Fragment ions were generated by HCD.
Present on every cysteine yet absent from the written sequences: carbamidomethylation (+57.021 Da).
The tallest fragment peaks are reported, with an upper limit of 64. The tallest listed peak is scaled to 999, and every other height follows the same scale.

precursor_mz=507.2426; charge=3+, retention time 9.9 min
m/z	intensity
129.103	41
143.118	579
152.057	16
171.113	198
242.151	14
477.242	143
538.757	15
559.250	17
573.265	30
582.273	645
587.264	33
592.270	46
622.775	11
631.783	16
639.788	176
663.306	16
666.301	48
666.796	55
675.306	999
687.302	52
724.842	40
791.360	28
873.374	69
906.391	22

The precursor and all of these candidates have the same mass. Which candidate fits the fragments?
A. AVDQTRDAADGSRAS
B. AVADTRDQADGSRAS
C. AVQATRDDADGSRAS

B

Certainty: almost certain
Ion assignments: 675.306: y13++, 582.273: y11++, 143.118: a2, 171.113: b2, 639.788: y12++, 477.242: y5, 666.796: y13-NH3++, 666.301: y13-H2O++, 592.270: y6, 724.842: y14++, 573.265: y11-H2O++, 791.360: y8, 906.391: y9, 663.306: y7, 242.151: b3